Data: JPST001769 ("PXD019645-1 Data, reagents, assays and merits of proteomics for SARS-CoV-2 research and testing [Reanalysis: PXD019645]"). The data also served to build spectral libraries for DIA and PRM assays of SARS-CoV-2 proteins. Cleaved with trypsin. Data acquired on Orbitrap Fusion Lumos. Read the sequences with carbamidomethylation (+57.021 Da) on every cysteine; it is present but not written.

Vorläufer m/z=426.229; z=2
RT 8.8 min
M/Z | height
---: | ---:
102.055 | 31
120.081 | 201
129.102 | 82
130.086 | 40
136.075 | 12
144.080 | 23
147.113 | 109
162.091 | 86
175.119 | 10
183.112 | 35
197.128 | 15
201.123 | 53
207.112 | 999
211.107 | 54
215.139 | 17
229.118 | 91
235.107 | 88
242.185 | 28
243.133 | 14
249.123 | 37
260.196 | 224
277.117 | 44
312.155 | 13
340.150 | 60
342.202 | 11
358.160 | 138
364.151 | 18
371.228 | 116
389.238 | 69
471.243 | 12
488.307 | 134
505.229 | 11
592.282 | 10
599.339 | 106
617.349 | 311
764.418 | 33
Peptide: SFEVELK
Reliability: high, 99%
Calculated mass: 850.4436 Da
Matched intensity: 94%
Cleavages seen: 6 of 6
Measured neutral mass: 850.443 Da
Residues whose order the peaks leave open: none
Matched peaks: 102.055: immonium E, 120.081: immonium F, 129.102: y_1-H2O, 130.086: y_1-NH3, 147.113: y_1, 201.123: EV-CO internal, 207.112: a_2, 211.107: EV-H2O internal, 215.139: EL-CO internal, 229.118: EV internal, 235.107: b_2, 242.185: y_2-H2O, 243.133: EL internal, 249.123: FE-CO internal, 260.196: y_2, 277.117: FE internal, 340.150: EVE-H2O internal, 342.202: VEL internal, 358.160: EVE internal, 364.151: b_3, 371.228: y_3-H2O, 389.238: y_3, 471.243: EVEL internal, 488.307: y_4, 505.229: FEVE internal, 599.339: y_5-H2O, 617.349: y_5, 764.418: y_6